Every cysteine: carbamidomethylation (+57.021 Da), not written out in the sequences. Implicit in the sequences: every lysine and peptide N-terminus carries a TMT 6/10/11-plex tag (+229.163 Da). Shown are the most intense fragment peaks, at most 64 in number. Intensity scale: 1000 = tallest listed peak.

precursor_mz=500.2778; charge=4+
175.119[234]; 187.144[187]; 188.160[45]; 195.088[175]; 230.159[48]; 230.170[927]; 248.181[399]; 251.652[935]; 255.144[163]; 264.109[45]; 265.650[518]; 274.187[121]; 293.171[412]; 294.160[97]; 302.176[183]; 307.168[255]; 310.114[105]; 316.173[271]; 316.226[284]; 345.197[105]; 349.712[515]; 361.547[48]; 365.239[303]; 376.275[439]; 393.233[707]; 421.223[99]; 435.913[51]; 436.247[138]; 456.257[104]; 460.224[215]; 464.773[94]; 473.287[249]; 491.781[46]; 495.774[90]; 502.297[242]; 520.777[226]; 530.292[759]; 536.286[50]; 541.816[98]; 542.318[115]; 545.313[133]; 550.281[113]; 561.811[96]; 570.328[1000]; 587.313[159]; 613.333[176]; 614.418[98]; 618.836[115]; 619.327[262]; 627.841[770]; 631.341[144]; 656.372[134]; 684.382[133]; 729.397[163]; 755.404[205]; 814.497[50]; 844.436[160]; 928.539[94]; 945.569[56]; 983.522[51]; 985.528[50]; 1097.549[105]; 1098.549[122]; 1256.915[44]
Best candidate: YHTIN[+0.9840]GHNAEVRK
Match probability: 0.99
Lower-ranked matches: nothing close
Modifications: deamidation on N5
Precursor error: -1.4 ppm
Share of listed intensity explained: 61%
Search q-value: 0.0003
Protein: Heterogeneous nuclear ribonucleoproteins A2/B1 (HNRNPA2B1, P22626)
Location: 174-186
Annotated peaks: 376.275: y1, 316.226: y3 2+, 945.569: y6, 473.287: y6 2+, 541.816: y7 2+, 361.547: y7 3+, 570.328: y8 2+, 627.841: y9 2+, 684.382: y10 2+, 393.233: b1, 530.292: b2, 265.650: b2 2+, 631.341: b3, 316.173: b3 2+, 614.418: y3-NH3, 814.497: y5-NH3, 928.539: y6-NH3, 464.773: y6-NH3 2+, 561.811: y8-NH3 2+, 618.836: y9-H2O 2+, 619.327: y9-NH3 2+, 613.333: b3-H2O, 307.168: b3-H2O 2+, 421.223: b5-H2O 2+, 365.239: a1, 502.297: a2, 495.774: precursor-H2O 4+, 195.088: internal GH, 310.114: internal N[+0.9840]GH, 456.257: internal AEVR, 230.170: intact tag, 542.318: y7 2+ isotope

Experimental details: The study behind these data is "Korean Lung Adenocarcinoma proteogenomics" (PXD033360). Source species: Homo sapiens. Experimental condition: material: lung tissue; clinical group: never-smoker lung adenocarcinoma without EGFR or ALK alteration; extract: tryptic peptides, high-pH reversed-phase fraction, global proteome; fraction: 19. Cleaved with trypsin. The measurements used Q Exactive as the mass spectrometer and HCD for fragmentation.